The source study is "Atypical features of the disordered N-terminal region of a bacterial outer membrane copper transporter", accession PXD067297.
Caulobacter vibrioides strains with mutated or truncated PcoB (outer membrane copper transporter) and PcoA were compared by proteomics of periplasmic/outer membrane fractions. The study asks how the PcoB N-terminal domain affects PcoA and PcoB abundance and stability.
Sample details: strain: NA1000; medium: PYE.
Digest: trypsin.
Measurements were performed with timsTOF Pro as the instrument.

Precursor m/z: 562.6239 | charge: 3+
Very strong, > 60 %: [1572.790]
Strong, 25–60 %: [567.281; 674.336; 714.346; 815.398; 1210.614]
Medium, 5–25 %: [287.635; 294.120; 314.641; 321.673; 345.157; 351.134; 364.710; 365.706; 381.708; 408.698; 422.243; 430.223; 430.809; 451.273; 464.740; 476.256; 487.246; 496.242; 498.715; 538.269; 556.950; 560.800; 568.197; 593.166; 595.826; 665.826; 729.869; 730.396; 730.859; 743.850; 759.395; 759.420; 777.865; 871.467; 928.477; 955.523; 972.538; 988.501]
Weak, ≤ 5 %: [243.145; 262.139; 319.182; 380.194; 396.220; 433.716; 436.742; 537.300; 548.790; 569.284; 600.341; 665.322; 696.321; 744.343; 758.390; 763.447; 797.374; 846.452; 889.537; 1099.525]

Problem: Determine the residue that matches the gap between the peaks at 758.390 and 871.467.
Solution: The spacing comes out at 113.077. That corresponds to leucine or isoleucine (L/I), residue mass 113.084.

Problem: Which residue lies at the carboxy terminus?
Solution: Lysine, symbol K.

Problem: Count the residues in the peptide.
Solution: The peptide has 15 residues.

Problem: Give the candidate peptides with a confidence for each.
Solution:
#1 LPQHPNALTFAAYDK - 0.99

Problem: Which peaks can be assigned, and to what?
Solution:
| m/z | ion |
|---|---|
| 262.139 | y2 |
| 464.740 | y8 2+ |
| 476.256 | b4 |
| 496.242 | y4 |
| 556.950 | precursor-NH3 3+ |
| 567.281 | y5 |
| 595.826 | b11 2+ |
| 665.322 | y12-H2O 2+ |
| 665.826 | y12-NH3 2+ |
| 674.336 | y12 2+ |
| 714.346 | y6 |
| 730.396 | a7 |
| 758.390 | b7 |
| 797.374 | y7-H2O |
| 815.398 | y7 |
| 871.467 | b8 |
| 928.477 | y8 |
| 972.538 | b9 |
| 1210.614 | y11 |
| 1572.790 | y14 |

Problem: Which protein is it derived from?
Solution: L-serine dehydratase (CCNA_03206, A0A0H3CB11), residues 121 to 135.

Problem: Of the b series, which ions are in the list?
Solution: b4, b7, b8, b9 and b11.

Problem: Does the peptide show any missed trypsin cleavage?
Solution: No, none.